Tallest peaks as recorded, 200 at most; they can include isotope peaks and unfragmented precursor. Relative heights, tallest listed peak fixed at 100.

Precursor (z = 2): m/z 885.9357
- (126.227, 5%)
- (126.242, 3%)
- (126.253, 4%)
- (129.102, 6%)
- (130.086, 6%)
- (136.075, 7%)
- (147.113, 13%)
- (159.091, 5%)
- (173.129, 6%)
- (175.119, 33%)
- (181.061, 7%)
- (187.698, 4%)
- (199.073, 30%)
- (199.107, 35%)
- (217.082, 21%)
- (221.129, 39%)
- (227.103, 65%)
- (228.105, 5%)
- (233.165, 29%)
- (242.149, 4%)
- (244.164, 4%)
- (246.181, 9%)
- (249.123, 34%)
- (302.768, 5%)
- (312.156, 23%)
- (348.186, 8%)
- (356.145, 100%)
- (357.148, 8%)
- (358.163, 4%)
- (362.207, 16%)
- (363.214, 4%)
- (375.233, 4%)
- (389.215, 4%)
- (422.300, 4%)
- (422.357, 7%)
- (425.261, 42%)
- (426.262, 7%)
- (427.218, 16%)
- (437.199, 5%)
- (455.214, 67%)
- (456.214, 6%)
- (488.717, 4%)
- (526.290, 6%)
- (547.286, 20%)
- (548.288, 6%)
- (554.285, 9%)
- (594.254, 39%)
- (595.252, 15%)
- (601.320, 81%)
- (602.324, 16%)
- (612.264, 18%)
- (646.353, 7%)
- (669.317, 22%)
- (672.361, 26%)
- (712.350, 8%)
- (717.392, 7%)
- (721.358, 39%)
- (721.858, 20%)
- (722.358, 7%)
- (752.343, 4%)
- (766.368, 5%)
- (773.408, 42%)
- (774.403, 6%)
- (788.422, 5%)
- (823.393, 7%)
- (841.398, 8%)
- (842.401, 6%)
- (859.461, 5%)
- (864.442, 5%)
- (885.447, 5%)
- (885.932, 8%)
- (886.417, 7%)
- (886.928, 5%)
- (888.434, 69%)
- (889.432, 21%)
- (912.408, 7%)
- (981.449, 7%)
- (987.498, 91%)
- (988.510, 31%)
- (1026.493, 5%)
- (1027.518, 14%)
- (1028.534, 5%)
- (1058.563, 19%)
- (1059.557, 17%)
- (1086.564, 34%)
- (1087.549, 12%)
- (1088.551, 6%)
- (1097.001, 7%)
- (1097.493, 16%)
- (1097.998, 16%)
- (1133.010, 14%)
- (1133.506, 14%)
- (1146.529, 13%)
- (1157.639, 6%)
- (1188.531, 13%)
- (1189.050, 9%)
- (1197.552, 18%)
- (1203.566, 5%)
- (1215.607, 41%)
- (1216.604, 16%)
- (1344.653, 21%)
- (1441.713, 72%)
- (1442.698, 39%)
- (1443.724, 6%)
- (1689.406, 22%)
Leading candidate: ESIPEEVVDTAPEEVK, firm
Modified residues: none; Chemical formula: C76H123N17O31; Monoisotopic mass: 1769.8571 Da; Share of listed intensity explained: 58%; Protein: LP10131p (Dmel\CG12009, Q9VZR6); Residues whose order the peaks leave open: E1-S2, P12-E14
Fragment matches: 356.145 int PEE, 987.498 y9, 601.320 y5, 1441.713 y13, 888.434 y8, 455.214 int PEEV, 227.103 int PE, 773.408 y7, 1215.607 y11, 721.358 y13²⁺, 199.107 int PE-CO, 1086.564 y10, 988.510 y9 13C, 199.073 b2-H2O, 672.361 y6, 312.156 b3-H2O, 217.082 b2, 889.432 y8 13C, 1344.653 y12, 721.858 y13²⁺ 13C, 602.324 y5 13C, 427.218 b4, 1216.604 y11 13C, 147.113 y1, 246.181 y2, 554.285 int PEEVV, 885.932 precursor²⁺, 357.148 int PEE 13C, 712.350 y13-H2O²⁺, 722.358 y13²⁺ 13C2, 130.086 y1-NH3, 129.102 y1-H2O, 456.214 int PEEV 13C, 228.105 int PE 13C, 766.368 b7-H2O, 358.163 int EEV

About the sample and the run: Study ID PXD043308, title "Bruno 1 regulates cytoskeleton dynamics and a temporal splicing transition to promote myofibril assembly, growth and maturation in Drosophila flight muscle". Source species: Drosophila melanogaster. Sample details: material: flight muscle. Digested with trypsin. Which instrument and fragmentation? Q Exactive HF and HCD.